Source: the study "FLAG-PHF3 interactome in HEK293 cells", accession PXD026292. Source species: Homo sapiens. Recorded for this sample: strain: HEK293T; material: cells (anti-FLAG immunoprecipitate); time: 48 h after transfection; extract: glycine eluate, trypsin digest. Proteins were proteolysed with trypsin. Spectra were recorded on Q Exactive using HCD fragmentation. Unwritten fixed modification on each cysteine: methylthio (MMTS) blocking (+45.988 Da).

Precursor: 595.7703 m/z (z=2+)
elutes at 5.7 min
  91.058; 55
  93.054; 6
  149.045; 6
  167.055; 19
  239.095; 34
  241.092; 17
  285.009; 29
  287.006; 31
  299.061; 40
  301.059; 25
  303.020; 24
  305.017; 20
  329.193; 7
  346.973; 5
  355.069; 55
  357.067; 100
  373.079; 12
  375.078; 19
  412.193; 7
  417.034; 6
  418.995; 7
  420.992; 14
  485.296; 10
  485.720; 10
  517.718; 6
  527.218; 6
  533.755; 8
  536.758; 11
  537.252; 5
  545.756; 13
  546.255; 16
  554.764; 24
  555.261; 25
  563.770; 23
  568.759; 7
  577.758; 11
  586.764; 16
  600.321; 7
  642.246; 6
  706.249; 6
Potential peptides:
1. RGM(ox)DDDRGPR (90%)
PTMs: oxidation on M3
Chemical formula: C44H75N19O18S
Mass error: +0.2 ppm
Matched intensity: 14%
Bond coverage: 4 of 9
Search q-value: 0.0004
Order not fixed by the main ion series: G2-D5, G8-R10
What each peak is: 329.19 (y3) | 412.19 (b4-CH4SO) | 485.30 (y4) | 485.72 (y9-CH4SO²⁺) | 517.72 (y9²⁺) | 527.22 (b5-CH4SO) | 563.77 (prec-CH4SO²⁺) | 586.76 (prec-H2O²⁺) | 600.32 (y5) | 642.25 (b6-CH4SO) | 706.25 (b6)